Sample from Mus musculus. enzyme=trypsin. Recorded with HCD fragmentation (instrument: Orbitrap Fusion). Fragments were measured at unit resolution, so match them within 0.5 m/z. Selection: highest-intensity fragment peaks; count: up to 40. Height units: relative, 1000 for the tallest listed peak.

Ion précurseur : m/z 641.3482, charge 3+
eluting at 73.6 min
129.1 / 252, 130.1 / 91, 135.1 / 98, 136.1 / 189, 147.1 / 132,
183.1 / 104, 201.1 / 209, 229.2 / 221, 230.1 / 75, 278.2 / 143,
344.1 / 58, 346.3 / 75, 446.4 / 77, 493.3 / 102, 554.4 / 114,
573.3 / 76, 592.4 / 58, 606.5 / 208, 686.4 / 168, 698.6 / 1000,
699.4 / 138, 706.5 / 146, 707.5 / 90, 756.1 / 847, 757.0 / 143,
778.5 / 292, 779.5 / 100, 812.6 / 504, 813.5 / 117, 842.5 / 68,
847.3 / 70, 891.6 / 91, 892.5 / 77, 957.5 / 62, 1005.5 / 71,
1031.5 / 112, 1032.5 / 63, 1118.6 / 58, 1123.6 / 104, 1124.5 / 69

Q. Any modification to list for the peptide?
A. No modifications to list.

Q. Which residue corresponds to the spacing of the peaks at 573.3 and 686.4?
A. It works out to 113.1, which fits leucine or isoleucine (L/I) (residue mass 113.1).

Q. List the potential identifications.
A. TKDDIIICEIGEVFKAK, firm, 99%

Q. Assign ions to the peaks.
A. 129.1 y(1)-H2O+ | 147.1 y(1)+ | 201.1 y(2)-NH3+ | 346.3 y(3)+ | 446.4 y(8)++ | 493.3 y(4)+ | 573.3 b(5)+ | 592.4 y(5)+ | 686.4 b(6)+ | 706.5 b(13)-H2O++ | 778.5 y(7)+ | 779.5 y(7)+ isotope | 847.3 y(15)++ | 891.6 y(8)+ | 1031.5 b(9)+ | 1032.5 b(9)+ isotope | 1123.6 y(10)+ | 1124.5 y(10)+ isotope

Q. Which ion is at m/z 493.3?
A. It is y(4)+ at m/z 493.3: the last 4 residues (FKAK), charge 1+.

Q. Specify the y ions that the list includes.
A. y1, y3, y4, y5, y7, y8, y10 and y15.

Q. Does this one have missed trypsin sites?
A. Missed cleavage count: 2; located after K2 and K15.